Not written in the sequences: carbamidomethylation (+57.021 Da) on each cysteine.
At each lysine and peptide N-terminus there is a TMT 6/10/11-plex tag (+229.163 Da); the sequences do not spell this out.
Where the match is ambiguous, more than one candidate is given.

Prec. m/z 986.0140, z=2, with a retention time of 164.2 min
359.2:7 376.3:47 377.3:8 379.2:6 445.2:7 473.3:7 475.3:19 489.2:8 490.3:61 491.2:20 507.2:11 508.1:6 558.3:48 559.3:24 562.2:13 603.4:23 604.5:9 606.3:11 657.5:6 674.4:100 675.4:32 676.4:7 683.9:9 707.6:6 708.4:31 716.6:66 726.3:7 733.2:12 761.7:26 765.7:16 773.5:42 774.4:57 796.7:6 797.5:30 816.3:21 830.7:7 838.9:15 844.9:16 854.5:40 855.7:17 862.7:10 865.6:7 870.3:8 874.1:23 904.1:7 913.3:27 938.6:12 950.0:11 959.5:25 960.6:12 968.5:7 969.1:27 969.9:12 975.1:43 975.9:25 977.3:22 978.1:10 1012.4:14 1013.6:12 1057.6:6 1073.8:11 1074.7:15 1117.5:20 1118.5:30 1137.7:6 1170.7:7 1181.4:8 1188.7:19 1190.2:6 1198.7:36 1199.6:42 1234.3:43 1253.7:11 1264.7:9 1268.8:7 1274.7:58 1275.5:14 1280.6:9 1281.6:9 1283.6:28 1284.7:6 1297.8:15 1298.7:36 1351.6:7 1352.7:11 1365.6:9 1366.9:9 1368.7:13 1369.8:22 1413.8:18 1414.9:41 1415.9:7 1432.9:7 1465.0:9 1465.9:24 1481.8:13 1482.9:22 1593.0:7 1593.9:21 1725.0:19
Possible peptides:
  TGGIPAQPWDIVGAMTQ [0.99]
Explained intensity: 16%; From protein: Carbamate kinase (PAPYR_6208, A0ABQ8UFR7); Protein positions: 69-85; Protein's organism: Paratrimastix pyriformis; Neutral mass: 1970.013 Da; Order taken from the database: T1-G3, P5-A6, P8-W9, D10-I11, G13-A14, M15-Q17
Fragment assignments: 558.3 -> b4+, 854.5 -> b7+, 708.4 -> b6-H2O+, 559.3 -> b4+ 13C, 977.3 -> prec-H2O++, 816.3 -> y8-H2O+, 1117.5 -> y10+, 1413.8 -> y13+, 855.7 -> b7+ 13C, 606.3 -> y6+, 507.2 -> y5+, 1365.6 -> b11+, 489.2 -> y5-H2O+, 1593.0 -> b14+, 445.2 -> b3+, 726.3 -> b6+, 379.2 -> y3+, 1137.7 -> b9+

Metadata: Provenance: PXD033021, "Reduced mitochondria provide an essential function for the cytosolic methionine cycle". Sample organism: Paratrimastix pyriformis. Recorded for this sample: material: cells; tmt channels: differential centrifugation subcellular fractions (LOPIT). Cleavage enzyme: trypsin. Spectra were acquired by CID fragmentation; the instrument was Orbitrap Fusion. Fragment tolerance: 0.5 m/z.